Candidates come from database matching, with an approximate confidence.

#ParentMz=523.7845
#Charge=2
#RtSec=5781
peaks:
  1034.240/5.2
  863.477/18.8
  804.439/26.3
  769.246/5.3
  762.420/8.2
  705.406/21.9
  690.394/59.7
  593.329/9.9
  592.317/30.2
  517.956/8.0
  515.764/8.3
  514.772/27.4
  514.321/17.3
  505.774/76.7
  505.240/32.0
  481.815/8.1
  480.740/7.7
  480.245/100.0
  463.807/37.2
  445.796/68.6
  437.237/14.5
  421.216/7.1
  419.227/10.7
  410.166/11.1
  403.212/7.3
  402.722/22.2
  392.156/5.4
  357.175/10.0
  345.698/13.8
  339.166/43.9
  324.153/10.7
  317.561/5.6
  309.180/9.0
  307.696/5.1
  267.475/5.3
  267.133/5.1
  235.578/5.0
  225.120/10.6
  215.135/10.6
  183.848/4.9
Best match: ELNPRIGTF (0.99)
Molecular formula: C47H75N13O14 | Precursor mass error: -1.1 ppm | Protein: Delta(14)-sterol reductase LBR (LBR, Q14739) | Measured neutral mass: 1045.554 Da
Annotation:
215.135 a2
225.120 b2-H2O
267.133 y2
324.153 y3
339.166 b3-H2O
345.698 y6++
357.175 b3
402.722 y7++
419.227 y4-H2O
437.237 y4
514.772 precursor-H2O++
592.317 b5-H2O
593.329 y5
690.394 y6
705.406 b6-H2O
762.420 b7-H2O
804.439 y7
863.477 b8-H2O

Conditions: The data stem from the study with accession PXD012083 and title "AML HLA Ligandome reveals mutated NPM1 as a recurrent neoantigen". Sample source (organism): Homo sapiens. Sample details: material: peripheral blood mononuclear cells; clinical group: acute myeloid leukemia; extract: HLA-bound peptides (immunoprecipitation). The peptides were not produced by a protease digestion step. Fragmentation type: CID.